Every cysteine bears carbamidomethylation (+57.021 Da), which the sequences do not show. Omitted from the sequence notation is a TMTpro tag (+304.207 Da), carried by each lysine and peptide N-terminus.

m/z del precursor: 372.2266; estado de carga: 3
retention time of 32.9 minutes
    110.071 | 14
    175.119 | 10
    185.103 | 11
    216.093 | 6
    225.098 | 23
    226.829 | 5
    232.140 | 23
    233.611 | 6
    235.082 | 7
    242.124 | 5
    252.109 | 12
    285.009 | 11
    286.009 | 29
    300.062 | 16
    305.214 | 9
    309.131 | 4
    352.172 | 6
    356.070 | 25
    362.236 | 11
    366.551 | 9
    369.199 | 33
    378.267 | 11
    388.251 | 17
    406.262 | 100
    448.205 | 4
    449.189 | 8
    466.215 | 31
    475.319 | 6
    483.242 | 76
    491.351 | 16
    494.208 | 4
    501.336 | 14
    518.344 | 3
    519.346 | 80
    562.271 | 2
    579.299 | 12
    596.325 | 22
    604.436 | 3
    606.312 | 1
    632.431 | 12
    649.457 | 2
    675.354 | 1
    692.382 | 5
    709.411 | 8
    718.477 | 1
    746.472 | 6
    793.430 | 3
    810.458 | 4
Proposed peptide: TLINHGR
ID confidence: 99%
Could also be: none
Modifications: only the fixed ones
Monoisotopic mass: 1113.6579 Da
Share of listed intensity explained: 74%
Bonds covered: 6 of 6
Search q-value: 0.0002
From protein: DegT/DnrJ/EryC1/StrS family protein (Bd2251, Q6MKX5)
Residues: 238-244
Precursor neutral mass: 1113.658 Da
Fragment matches:
Imm-H	110.071
y1	175.119
y3++	185.103
y2	232.140
y4-NH3++	233.611
y4++	242.124
int(NH)	252.109
tag ion	305.214
int(NHG)	309.131
y3-NH3	352.172
prec-NH3+++	366.551
y3	369.199
a1	378.267
b1	406.262
y4-NH3	466.215
y4	483.242
a2	491.351
b2-H2O	501.336
b2	519.346
y5-NH3	579.299
y5	596.325
a3	604.436
b3	632.431
y6-NH3	692.382
y6	709.411
a4	718.477
b4	746.472

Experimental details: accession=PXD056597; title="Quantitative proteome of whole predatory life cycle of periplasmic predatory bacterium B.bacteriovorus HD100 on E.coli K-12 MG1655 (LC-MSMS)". The sample analysed here came from Bdellovibrio bacteriovorus HD100. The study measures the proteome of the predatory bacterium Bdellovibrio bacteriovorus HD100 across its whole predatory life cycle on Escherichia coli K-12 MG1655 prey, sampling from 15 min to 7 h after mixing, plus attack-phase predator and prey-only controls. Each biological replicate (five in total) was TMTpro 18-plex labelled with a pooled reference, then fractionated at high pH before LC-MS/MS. Cleaved with trypsin. Analysis was carried out on Orbitrap Fusion Lumos.